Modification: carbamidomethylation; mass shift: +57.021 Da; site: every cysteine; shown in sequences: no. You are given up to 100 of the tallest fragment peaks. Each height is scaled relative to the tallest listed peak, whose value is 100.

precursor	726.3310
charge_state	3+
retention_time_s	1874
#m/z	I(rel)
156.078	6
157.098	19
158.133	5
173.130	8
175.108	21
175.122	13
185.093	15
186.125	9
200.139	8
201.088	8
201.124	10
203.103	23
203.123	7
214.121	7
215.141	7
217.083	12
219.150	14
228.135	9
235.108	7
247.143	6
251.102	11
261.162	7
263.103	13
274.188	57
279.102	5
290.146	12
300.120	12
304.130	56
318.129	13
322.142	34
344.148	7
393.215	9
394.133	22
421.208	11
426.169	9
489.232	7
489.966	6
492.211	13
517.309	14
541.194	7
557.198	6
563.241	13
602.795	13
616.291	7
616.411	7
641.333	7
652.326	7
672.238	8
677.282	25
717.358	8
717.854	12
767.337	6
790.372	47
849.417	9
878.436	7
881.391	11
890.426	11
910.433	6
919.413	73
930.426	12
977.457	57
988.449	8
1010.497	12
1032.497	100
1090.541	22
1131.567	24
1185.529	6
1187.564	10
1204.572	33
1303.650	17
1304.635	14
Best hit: TTDYDFMVNISEEDKDVR
ID confidence: 0.99
PTMs: none
Molecular formula: C92H141N23O36S
Error: +3.7 ppm
Bond coverage: 11 of 17
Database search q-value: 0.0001
Residues whose order the peaks leave open: Y4-F6, E12-D14, K15-D16
Fragment ions: 175.122 [y1], 274.188 [y2], 517.309 [y4], 890.426 [y7], 977.457 [y8], 489.232 [y8(2+)], 1090.541 [y9], 1204.572 [y10], 602.795 [y10(2+)], 1303.650 [y11], 652.326 [y11(2+)], 717.854 [y12(2+)], 930.426 [y15(2+)], 203.103 [b2], 318.129 [b3], 1187.564 [y10-17], 185.093 [b2-18], 300.120 [b3-18], 175.108 [a2], 426.169 [int YDF], 541.194 [int DYDF]
Further peaks fit a co-eluting peptide: SSFVLELNASDDR (2+), giving 290.146 [y2], 322.142 [b3], 421.208 [b4], 563.241 [y5], 677.282 [y6], 790.372 [y7], 919.413 [y8], 1032.497 [y9], 1131.567 [y10]

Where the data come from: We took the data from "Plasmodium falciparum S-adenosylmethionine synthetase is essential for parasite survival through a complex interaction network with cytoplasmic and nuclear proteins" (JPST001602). Sample details: organism: Plasmodium falciparum; strain: NF54; extract: streptavidin pull-down of biotinylated proteins; method: nanoLC-MS/MS Orbitrap Exploris 480 DDA positive mode. Digest: trypsin. Which fragmentation method? HCD.